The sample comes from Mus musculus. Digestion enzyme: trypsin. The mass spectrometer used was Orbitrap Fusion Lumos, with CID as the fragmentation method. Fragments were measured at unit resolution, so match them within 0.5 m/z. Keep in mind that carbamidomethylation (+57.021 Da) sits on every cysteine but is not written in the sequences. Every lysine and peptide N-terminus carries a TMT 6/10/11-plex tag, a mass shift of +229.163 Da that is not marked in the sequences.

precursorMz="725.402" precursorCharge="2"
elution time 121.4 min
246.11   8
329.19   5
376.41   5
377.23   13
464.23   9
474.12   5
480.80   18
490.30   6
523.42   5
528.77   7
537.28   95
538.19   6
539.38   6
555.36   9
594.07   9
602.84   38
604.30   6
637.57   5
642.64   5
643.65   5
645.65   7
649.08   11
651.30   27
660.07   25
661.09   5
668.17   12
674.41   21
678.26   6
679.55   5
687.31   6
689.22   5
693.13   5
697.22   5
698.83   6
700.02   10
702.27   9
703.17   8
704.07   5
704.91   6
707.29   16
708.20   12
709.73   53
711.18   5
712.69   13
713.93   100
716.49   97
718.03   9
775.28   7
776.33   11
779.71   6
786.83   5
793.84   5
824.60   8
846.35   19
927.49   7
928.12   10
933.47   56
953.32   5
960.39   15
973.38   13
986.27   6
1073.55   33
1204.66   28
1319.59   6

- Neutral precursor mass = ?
  Subtract 1.00728 from the m/z and multiply the result by 2: 1448.789 Da.

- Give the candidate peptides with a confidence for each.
  FSPLTANLMNL, firm

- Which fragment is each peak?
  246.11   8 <y2>
329.19   5 <none>
376.41   5 <none>
377.23   13 <b1 or y3>
464.23   9 <b2>
474.12   5 <none>
480.80   18 <none>
490.30   6 <y4>
523.42   5 <none>
528.77   7 <none>
537.28   95 <none>
538.19   6 <none>
539.38   6 <none>
555.36   9 <none>
594.07   9 <none>
602.84   38 <none>
604.30   6 <y5>
637.57   5 <none>
642.64   5 <none>
643.65   5 <none>
645.65   7 <none>
649.08   11 <none>
651.30   27 <none>
660.07   25 <none>
661.09   5 <none>
668.17   12 <none>
674.41   21 <b4>
678.26   6 <none>
679.55   5 <none>
687.31   6 <none>
689.22   5 <none>
693.13   5 <none>
697.22   5 <none>
698.83   6 <none>
700.02   10 <none>
702.27   9 <none>
703.17   8 <none>
704.07   5 <none>
704.91   6 <none>
707.29   16 <none>
708.20   12 <none>
709.73   53 <none>
711.18   5 <none>
712.69   13 <none>
713.93   100 <none>
716.49   97 <precursor-H2O^2>
718.03   9 <none>
775.28   7 <b5>
776.33   11 <y7>
779.71   6 <none>
786.83   5 <none>
793.84   5 <none>
824.60   8 <none>
846.35   19 <b6>
927.49   7 <none>
928.12   10 <none>
933.47   56 <none>
953.32   5 <none>
960.39   15 <b7>
973.38   13 <none>
986.27   6 <none>
1073.55   33 <y10>
1204.66   28 <b9>
1319.59   6 <none>

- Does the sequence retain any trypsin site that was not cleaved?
  The peptide contains none.